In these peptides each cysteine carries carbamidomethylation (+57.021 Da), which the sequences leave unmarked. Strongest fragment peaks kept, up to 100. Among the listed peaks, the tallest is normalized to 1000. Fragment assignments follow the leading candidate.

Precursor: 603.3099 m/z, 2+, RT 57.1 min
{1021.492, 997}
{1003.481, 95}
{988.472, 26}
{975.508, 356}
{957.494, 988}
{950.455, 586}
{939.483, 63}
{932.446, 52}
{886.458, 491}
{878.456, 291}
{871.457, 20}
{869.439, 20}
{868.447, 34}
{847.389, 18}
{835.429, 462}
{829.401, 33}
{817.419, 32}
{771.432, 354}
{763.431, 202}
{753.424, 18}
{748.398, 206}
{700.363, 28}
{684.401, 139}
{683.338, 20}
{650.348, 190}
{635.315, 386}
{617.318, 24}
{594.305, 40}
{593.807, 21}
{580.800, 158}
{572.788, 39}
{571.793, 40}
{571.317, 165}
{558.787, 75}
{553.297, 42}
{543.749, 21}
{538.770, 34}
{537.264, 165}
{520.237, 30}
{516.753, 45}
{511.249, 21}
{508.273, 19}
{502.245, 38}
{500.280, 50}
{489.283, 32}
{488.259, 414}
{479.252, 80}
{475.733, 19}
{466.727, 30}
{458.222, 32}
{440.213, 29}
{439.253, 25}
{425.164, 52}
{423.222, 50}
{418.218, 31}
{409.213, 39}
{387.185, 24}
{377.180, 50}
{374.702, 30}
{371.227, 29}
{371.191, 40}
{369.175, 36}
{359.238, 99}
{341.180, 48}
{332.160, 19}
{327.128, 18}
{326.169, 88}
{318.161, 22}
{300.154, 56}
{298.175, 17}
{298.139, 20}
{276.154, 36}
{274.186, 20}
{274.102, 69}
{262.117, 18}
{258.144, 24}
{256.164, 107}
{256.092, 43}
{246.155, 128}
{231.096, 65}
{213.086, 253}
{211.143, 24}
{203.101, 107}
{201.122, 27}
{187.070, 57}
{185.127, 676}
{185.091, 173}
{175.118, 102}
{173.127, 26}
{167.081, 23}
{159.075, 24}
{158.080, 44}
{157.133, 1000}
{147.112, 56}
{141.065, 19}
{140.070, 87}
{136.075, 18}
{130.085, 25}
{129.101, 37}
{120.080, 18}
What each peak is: 175.118 [y1 +R]; 246.155 [y2 +A]; 359.238 [y3 +L]; 635.315 [y5 +M(ox)Q(deam)]; 318.161 [y5^2+]; 748.398 [y6 +L]; 374.702 [y6^2+]; 835.429 [y7 +S]; 418.218 [y7^2+]; 950.455 [y8 +D]; 475.733 [y8^2+]; 1021.492 [y9 +A]; 511.249 [y9^2+]; 185.127 [b2 +AL]; 256.164 [b3 +A]; 371.191 [b4 +D]; 458.222 [b5 +S]; 847.389 [b8 +LM(ox)Q(deam)]; 571.317 [y5-64]; 684.401 [y6-64]; 771.432 [y7-64]; 817.419 [y7-18]; 409.213 [y7-18^2+]; 886.458 [y8-64]; 932.446 [y8-18]; 466.727 [y8-18^2+]; 957.494 [y9-64]; 1003.481 [y9-18]; 479.252 [y9-64^2+]; 502.245 [y9-18^2+]; 558.787 [y10-18^2+]; 440.213 [b5-18]; 553.297 [b6-18]; 157.133 [a2]; 594.305 [parent-18^2+]; 159.075 [int. AD-28]; 173.127 [int. SL-28]; 187.070 [int. AD]; 201.122 [int. SL]; 256.092 [int. ADS-18]; 274.102 [int. ADS]; 300.154 [int. LAD]; 387.185 [int. LADS]
Proposed sequence: ALADSLM(ox)Q(deam)LAR
ID confidence: 0.99
Theoretical neutral mass: 1204.6122 Da
Share of listed intensity explained: 67%
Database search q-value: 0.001
Observed mass: 1204.605 Da
Order not fixed by the main ion series: A1-L2, M7-Q8

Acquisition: The proteins had been digested by trypsin. Run on Orbitrap Fusion Lumos, fragmented with HCD.